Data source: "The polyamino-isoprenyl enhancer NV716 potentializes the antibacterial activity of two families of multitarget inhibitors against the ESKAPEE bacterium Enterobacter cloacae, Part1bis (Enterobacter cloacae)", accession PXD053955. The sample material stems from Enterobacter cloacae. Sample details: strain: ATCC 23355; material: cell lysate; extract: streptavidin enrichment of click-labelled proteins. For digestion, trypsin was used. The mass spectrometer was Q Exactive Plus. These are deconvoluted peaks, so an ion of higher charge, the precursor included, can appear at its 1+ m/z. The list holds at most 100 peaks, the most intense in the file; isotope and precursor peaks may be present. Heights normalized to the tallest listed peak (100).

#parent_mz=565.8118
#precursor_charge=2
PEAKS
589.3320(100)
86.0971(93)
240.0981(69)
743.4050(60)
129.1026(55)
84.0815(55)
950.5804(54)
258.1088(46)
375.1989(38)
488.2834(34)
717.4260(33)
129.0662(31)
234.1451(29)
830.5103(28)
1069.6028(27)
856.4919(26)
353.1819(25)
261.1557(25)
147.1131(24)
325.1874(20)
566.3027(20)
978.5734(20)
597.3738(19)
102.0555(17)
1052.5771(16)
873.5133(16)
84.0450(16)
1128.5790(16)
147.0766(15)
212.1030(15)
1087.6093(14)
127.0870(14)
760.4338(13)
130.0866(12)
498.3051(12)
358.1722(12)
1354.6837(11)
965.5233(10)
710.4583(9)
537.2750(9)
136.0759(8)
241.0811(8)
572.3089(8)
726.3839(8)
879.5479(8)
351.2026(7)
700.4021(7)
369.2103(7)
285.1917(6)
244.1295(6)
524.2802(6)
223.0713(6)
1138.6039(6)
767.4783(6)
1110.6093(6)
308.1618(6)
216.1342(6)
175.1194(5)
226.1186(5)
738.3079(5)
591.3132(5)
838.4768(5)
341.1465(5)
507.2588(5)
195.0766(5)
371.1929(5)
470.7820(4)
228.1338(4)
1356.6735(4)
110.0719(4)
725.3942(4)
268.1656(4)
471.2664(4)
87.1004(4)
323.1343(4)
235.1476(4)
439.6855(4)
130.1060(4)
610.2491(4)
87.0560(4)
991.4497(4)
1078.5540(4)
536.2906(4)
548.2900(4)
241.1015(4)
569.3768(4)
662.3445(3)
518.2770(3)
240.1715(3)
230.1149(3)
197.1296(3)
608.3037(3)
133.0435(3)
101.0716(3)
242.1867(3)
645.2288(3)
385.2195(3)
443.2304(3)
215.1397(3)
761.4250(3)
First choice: EQIK(carb)TLNNK, probability 90%
Modified residues: carbamylation on K4 | Formula: C47H83N15O17 | Theoretical neutral mass: 1129.6091 Da | Precursor mass error: -0.1 ppm | Explained intensity: 56% | Cleavages seen: 7 of 8 | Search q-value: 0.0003 | Order not fixed by the main ion series: E1-Q2
Fragment ions: y1 (147.1131), y2 (261.1557), y3 (375.1989), y4 (488.2834), y5 (589.3320), y6 (760.4338), y7 (873.5133), b2 (258.1088), b3 (371.1929), y1-H2O (129.1026), y1-NH3 (130.0866), y2-NH3 (244.1295), y3-NH3 (358.1722), y5-NH3 (572.3089), y6-NH3 (743.4050), y7-NH3 (856.4919), b2-H2O (240.0981), b2-NH3 (241.0811), b3-H2O (353.1819), b4-H2O (524.2802), a1 (102.0555), a2 (230.1149), int TL-H2O (197.1296), int TL (215.1397), int LN (228.1338), int IK(carb) (285.1917), imm E-H2O (84.0450), imm K-NH3 (84.0815), imm L/I (86.0971), imm N (87.0560), imm Q (101.0716), imm L/I isotope (87.1004), y1-H2O isotope (130.1060), b2-H2O isotope (241.1015)